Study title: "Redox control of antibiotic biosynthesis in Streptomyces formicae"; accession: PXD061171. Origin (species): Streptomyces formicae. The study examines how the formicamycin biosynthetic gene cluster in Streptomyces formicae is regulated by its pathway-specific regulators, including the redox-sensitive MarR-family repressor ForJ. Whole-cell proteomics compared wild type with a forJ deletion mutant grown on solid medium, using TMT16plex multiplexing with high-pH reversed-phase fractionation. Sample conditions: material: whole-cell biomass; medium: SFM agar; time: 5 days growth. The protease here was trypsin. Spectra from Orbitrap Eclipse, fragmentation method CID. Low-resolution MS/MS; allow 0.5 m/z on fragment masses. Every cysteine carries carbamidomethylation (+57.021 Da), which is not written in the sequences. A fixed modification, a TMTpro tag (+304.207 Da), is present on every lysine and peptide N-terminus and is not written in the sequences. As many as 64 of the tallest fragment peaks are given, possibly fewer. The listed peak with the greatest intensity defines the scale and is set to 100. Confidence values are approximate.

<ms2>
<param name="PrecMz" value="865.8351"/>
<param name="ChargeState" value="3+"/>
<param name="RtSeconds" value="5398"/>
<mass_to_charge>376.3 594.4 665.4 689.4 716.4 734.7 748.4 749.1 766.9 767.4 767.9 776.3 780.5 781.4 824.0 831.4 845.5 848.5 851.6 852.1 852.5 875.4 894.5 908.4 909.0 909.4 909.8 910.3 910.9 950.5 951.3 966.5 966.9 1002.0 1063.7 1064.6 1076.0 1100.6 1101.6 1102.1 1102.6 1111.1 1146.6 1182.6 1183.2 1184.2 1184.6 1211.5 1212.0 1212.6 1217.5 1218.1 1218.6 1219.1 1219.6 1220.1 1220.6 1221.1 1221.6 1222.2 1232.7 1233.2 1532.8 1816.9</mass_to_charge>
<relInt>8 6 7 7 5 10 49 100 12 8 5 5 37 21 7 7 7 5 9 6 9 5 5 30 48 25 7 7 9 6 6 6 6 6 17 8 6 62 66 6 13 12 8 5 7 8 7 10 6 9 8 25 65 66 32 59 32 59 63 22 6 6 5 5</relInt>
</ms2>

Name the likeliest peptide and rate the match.
AAFADLGIKPGAVSWIGGTR - confident

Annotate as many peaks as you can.
* 376.3 = b1
* 594.4 = b3
* 665.4 = b4
* 689.4 = y6
* 748.4 = b9++
* 766.9 = y12++
* 776.3 = y7
* 780.5 = b5
* 781.4 = b5 M+1
* 824.0 = y13++
* 909.0 = y15++
* 910.9 = b13++
* 950.5 = b7
* 1063.7 = b8
* 1064.6 = b8 M+1
* 1100.6 = y11
* 1101.6 = y19-H2O++
* 1111.1 = y19++
* 1211.5 = b19++
* 1532.8 = y12

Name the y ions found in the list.
y6, y7, y11, y12, y13, y15 and y19.

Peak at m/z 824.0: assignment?
The peak at m/z 824.0 belongs to y13++, i.e. the last 13 residues (IKPGAVSWIGGTR), charge 2+.

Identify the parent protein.
Putative hydrolytic protein (KY5_5465, A0A291QGA4), residues 168 to 187.